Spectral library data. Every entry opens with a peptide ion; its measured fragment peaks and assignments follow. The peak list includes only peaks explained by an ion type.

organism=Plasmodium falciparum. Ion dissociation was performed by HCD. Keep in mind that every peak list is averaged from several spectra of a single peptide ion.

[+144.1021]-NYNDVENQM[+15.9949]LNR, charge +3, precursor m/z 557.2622
651.283 1000 (b4)
750.351 333 (b5)
402.243 189 (y3)
727.372 133 (y6-64)
485.280 131 (y4-64)
549.277 129 (y4)
536.254 127 (b3)
289.161 120 (y2)
879.385 116 (b6)
791.386 115 (y6)
422.213 115 (b2)
856.416 114 (y7-64)
677.338 113 (y5)
920.415 96 (y7)
102.055 96 (E immonium)
175.119 94 (y1)
903.391 61 (y7-17)
259.154 56 (b1)
Estimated confidence: 0.99

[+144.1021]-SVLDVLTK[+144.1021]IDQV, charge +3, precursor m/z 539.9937
559.322 1000 (b4)
658.391 382 (b5)
847.503 212 (y6)
602.364 190 (int(TK[+144.1021]ID))
331.211 139 (b2)
444.294 132 (b3)
572.864 123 (b8(2+))
229.119 123 (y2-17)
746.455 109 (y5)
228.135 98 (y2-18)
686.919 96 (b10(2+))
232.142 83 (b1)
563.858 77 (b8-18(2+))
244.093 75 (int(DQ))
145.109 66 (tag ion)
487.337 65 (int(LTK[+144.1021]))
374.253 53 (int(TK[+144.1021]))
501.316 53 (int(K[+144.1021]ID))
771.474 49 (b6)
246.145 47 (y2)
677.915 42 (b10-18(2+))
630.398 38 (a5)
830.477 37 (y6-17)
416.300 36 (a3)
344.145 35 (y3-17)
303.216 31 (a2)
356.242 28 (int(TK[+144.1021]-18))
960.588 28 (y7)
750.950 25 (b11(2+))
357.178 23 (int(IDQ))
829.490 23 (y6-18)
215.139 22 (int(LT))
469.326 22 (int(LTK[+144.1021]-18))
629.408 21 (b9(2+))
Estimated confidence: 0.99

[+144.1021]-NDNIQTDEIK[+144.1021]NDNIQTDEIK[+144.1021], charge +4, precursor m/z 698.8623
291.216 1000 (y1)
488.224 653 (b3)
901.946 603 (b13(2+))
404.301 520 (y2)
749.420 510 (y5)
601.309 453 (b4)
533.344 319 (y3)
648.372 283 (y4)
729.362 280 (b5)
515.334 212 (y3-18)
844.924 205 (b12(2+))
893.436 188 (b13-17(2+))
374.180 185 (b2)
730.383 178 (b10(2+))
145.108 165 (tag ion)
101.072 156 (Q immonium)
217.083 155 (int(TD))
877.481 153 (y6)
573.314 151 (a4)
860.456 149 (y6-17)
230.079 133 (int(DN))
1074.496 127 (b8)
200.140 118 (int(NI-28))
945.440 118 (b7)
245.078 117 (int(DE))
102.055 113 (E immonium)
958.491 101 (b14(2+))
430.238 100 (y6-18(2+))
616.326 98 (int(K[+144.1021]NDN))
259.153 92 (b1)
346.126 90 (int(TDE))
859.464 84 (y6-18)
502.278 74 (int(K[+144.1021]ND))
892.941 73 (b13-18(2+))
731.411 73 (y5-18)
228.136 71 (int(NI))
836.409 61 (b12-17(2+))
199.072 58 (int(TD-18))
658.337 56 (y10-18(2+))
Estimated confidence: 0.99

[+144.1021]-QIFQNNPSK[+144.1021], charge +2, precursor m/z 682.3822
475.301 1000 (y3)
273.168 673 (b1)
291.216 465 (y1)
145.109 408 (tag ion)
673.871 371 (prec-17(2+))
386.253 307 (b2)
978.515 276 (y7)
703.387 229 (y5)
533.322 225 (b3)
589.344 212 (y4)
661.381 154 (b4)
889.467 149 (b6)
1091.599 148 (y8)
814.420 135 (y6-17)
378.248 133 (y2)
245.173 126 (a1)
831.447 110 (y6)
505.327 108 (a3)
775.425 102 (b5)
673.375 70 (prec-18(2+))
457.291 66 (y3-18)
358.258 60 (a2)
872.440 60 (b6-17)
572.319 58 (y4-17)
686.362 47 (y5-17)
1074.570 46 (y8-17)
961.490 46 (y7-17)
813.438 36 (y6-18)
276.135 34 (int(FQ))
633.388 33 (a4)
861.474 26 (a6)
360.238 25 (y2-18)
758.401 21 (b5-17)
571.334 21 (y4-18)
644.355 21 (b4-17)
504.222 19 (int(FQNN))
Estimated confidence: 0.99

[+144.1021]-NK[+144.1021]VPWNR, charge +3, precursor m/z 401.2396
572.294 1000 (y4)
145.108 355 (tag ion)
475.241 142 (y3)
555.268 136 (y4-17)
266.178 97 (b2(2+))
472.282 93 (y6(2+))
175.119 86 (y1)
671.363 82 (y5)
259.152 78 (b1)
531.351 72 (b2)
315.712 70 (b3(2+))
630.416 65 (b3)
395.563 61 (prec-17(3+))
158.092 54 (y1-17)
159.092 48 (W immonium)
Estimated confidence: 0.98

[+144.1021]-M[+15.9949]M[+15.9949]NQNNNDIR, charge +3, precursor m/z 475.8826
288.204 1000 (y2)
175.120 509 (y1)
292.146 207 (b1)
403.231 185 (y3)
631.317 155 (y5)
745.360 122 (y6)
553.224 117 (b3)
101.071 102 (Q immonium)
145.109 100 (tag ion)
439.182 93 (b2)
517.274 93 (y4)
728.335 92 (y6-17)
489.226 83 (b3-64)
386.204 80 (y3-17)
617.285 69 (b4-64)
Estimated confidence: 0.99